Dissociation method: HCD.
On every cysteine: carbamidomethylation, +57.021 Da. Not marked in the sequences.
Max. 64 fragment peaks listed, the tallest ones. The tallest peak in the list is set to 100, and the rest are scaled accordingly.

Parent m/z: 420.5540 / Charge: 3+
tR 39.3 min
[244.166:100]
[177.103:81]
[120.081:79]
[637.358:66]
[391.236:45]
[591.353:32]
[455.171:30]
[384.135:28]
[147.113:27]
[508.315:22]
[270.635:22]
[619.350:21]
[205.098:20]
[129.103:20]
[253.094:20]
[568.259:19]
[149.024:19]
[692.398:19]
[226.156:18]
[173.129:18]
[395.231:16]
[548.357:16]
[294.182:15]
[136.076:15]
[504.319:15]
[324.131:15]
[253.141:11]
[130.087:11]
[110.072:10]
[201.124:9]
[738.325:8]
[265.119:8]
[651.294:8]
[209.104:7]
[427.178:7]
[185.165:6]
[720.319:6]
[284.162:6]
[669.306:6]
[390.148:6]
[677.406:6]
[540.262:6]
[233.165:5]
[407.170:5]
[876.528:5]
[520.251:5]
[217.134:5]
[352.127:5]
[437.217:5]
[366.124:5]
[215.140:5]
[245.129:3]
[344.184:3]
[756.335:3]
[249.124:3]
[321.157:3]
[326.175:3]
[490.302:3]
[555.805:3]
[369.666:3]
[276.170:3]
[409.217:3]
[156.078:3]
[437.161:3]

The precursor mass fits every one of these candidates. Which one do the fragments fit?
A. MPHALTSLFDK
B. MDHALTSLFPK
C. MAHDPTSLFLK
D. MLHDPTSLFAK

Chosen: B (MDHALTSLFPK).

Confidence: firm, 99%
Fragment matches:
- y1, 147.113
- y2, 244.166
- y3, 391.236
- y4, 504.319
- y5, 591.353
- y6, 692.398
- y8, 876.528
- b3, 384.135
- b4, 455.171
- b5, 568.259
- b6, 669.306
- b7, 756.335
- y1-H2O, 129.103
- y1-NH3, 130.087
- y2-H2O, 226.156
- y10-H2O 2+, 555.805
- b3-H2O, 366.124
- b4-H2O, 437.161
- b6-H2O, 651.294
- b7-H2O, 738.325
- b7-H2O 2+, 369.666
- a4, 427.178
- a5, 540.262
- SL-CO internal, 173.129
- SL internal, 201.124
- HA internal, 209.104
- LT internal, 215.140
- FP-CO internal, 217.134
- FP internal, 245.129
- DH internal, 253.094
- DHA internal, 324.131
- DHAL internal, 437.217
- H immonium, 110.072
- F immonium, 120.081